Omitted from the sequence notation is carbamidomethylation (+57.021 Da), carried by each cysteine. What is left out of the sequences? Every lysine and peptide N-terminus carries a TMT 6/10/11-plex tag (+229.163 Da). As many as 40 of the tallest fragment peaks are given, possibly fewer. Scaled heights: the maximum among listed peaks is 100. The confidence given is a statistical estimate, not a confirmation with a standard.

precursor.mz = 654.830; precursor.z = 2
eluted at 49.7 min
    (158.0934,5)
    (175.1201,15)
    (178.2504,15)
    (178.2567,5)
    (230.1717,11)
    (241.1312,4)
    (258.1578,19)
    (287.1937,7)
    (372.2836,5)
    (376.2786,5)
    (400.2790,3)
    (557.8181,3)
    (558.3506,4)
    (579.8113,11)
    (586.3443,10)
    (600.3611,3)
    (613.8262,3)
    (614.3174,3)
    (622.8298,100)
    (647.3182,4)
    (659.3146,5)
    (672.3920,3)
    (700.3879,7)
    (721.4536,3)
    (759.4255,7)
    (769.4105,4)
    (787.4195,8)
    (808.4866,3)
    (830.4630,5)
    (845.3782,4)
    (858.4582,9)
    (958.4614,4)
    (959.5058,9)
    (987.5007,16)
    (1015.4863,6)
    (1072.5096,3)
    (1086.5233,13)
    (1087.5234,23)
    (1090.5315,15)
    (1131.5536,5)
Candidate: GLGENSAEM[Oxidation]R
Conf.: 99%
PTMs: oxidation on M9
Elemental formula: C49[13C]4H90N15[15N]O20S
Calculated mass: 1307.6343 Da
Share of listed intensity explained: 67%
Protein match: Acetate kinase (ackA, B8FRT2)
Position in protein: 331-340
Taxon: Desulfitobacterium hafniense
Neutral mass: 1307.645 Da
Order taken from the database: G3-E4
Marked peaks:
    (158.0934,5) y1-NH3
    (175.1201,15) y1
    (178.2504,15) unknown
    (178.2567,5) unknown
    (230.1717,11) intact tag
    (241.1312,4) unknown
    (258.1578,19) y2-CH4SO
    (287.1937,7) b1
    (372.2836,5) a2
    (376.2786,5) unknown
    (400.2790,3) b2
    (557.8181,3) unknown
    (558.3506,4) a4
    (579.8113,11) unknown
    (586.3443,10) b4
    (600.3611,3) unknown
    (613.8262,3) unknown
    (614.3174,3) unknown
    (622.8298,100) parent-CH4SO 2+
    (647.3182,4) unknown
    (659.3146,5) y6-CH4SO
    (672.3920,3) a5
    (700.3879,7) b5
    (721.4536,3) unknown
    (759.4255,7) a6
    (769.4105,4) b6-H2O
    (787.4195,8) b6
    (808.4866,3) unknown
    (830.4630,5) a7
    (845.3782,4) y8-CH4SO
    (858.4582,9) b7
    (958.4614,4) y9-CH4SO
    (959.5058,9) a8
    (987.5007,16) b8
    (1015.4863,6) unknown
    (1072.5096,3) unknown
    (1086.5233,13) unknown
    (1087.5234,23) unknown
    (1090.5315,15) unknown
    (1131.5536,5) unknown

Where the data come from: The analysed material came from Desulfitobacterium hafniense DCB-2. The sample: strain: DCB-2; material: cells; extract: OFF-Gel peptide fraction; fraction: 02. Proteins were subjected to digestion with trypsin. These are HCD spectra acquired on Orbitrap Fusion Lumos.